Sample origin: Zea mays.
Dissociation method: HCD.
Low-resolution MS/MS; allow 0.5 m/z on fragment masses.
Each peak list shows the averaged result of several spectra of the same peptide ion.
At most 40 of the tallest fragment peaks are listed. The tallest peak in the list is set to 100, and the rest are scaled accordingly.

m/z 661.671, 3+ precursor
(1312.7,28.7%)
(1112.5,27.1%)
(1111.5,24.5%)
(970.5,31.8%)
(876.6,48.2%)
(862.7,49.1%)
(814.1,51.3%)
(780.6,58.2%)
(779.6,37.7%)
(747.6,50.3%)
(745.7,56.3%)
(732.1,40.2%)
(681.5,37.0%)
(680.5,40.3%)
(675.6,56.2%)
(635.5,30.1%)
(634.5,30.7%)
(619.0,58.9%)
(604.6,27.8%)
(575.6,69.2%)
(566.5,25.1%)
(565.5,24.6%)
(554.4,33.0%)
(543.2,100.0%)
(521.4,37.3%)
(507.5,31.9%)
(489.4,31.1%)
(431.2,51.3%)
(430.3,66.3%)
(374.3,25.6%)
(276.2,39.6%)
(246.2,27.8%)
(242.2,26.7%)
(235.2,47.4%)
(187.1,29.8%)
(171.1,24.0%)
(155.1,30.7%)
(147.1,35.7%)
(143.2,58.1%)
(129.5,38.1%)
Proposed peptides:
- ATSPHFEEAHELLFQVK: 99%
Elemental formula: C91H135N23O27; Order not shown by the fragments: A1-T2, F6-A9
Marked peaks:
| m/z | ion |
|---|---|
| 147.1 | y1 |
| 242.2 | b3-H2O |
| 246.2 | y2 |
| 374.3 | y3 |
| 507.5 | y8++ |
| 521.4 | y4 |
| 543.2 | y9++ or y13+++ |
| 554.4 | b10++ |
| 575.6 | y14+++ |
| 604.6 | y15+++ |
| 619.0 | b11++ |
| 634.5 | y5 |
| 675.6 | b12++ |
| 732.1 | b13++ |
| 745.7 | y12++ |
| 747.6 | y6 |
| 814.1 | y13++ |
| 862.7 | y14++ |
| 876.6 | y7 |
| 970.5 | b9 |